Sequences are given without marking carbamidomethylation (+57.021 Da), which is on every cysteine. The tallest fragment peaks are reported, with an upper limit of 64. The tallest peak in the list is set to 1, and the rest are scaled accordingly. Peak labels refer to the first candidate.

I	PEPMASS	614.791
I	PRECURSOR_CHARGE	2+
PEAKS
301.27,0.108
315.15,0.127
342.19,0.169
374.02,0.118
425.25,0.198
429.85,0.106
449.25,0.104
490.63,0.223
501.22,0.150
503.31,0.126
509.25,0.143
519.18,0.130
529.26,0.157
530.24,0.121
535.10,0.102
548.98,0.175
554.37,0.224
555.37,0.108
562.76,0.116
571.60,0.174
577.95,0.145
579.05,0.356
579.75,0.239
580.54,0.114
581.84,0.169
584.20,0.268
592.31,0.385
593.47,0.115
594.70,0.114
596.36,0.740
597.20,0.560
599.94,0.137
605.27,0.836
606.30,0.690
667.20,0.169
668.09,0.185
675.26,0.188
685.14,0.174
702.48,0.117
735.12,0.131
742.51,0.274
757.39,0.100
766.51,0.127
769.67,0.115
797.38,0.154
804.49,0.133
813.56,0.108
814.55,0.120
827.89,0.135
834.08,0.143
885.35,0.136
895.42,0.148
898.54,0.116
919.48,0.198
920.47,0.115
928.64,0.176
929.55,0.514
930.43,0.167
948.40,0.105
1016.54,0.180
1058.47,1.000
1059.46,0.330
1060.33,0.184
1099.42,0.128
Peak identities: 425.25: y3, 554.37: y4, 667.20: y5, 814.55: y6, 929.55: y7, 1058.47: y8, 675.26: b6, 804.49: b7, 919.48: b8, 555.37: y4 iso1, 920.47: b8 iso1, 930.43: y7 iso1, 1059.46: y8 iso1
Sequence: AVEDFLEDYK
Reliability: confident, 99%
Bond coverage: 7 of 9
Organism: Ceratopteris richardii

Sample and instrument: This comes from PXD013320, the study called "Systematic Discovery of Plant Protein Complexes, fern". The sample comes from Ceratopteris richardii. Recorded for this sample: run type: fraction series; material: frond extract; extract: native extract, size exclusion chromatography. Enzymatic digestion was performed using trypsin. Tandem mass spectra were obtained on Orbitrap Fusion. The fragment scans are low resolution (about ±0.5 m/z).